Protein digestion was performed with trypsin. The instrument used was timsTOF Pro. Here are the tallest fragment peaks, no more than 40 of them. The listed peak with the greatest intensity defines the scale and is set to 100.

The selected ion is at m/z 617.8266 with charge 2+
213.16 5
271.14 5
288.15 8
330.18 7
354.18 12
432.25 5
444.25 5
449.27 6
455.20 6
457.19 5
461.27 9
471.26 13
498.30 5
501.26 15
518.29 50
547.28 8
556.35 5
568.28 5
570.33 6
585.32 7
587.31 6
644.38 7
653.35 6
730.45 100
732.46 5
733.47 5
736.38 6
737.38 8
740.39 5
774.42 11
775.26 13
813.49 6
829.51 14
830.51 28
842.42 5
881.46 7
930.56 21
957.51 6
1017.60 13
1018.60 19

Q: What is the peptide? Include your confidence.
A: GC[Carbamidomethyl]STVIVGNSLK - 99%

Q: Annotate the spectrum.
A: 213.16 = int VI, 271.14 = int VGN, 288.15 = int STV, 444.25 = y4-NH3, 461.27 = y4, 501.26 = y5-NH3, 518.29 = y5, 730.45 = y7, 829.51 = y8, 930.56 = y9, 1017.60 = y10

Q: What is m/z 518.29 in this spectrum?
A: Ion: y5. m/z: 518.29. Corresponds to the last 5 residues (GNSLK), charge 1+.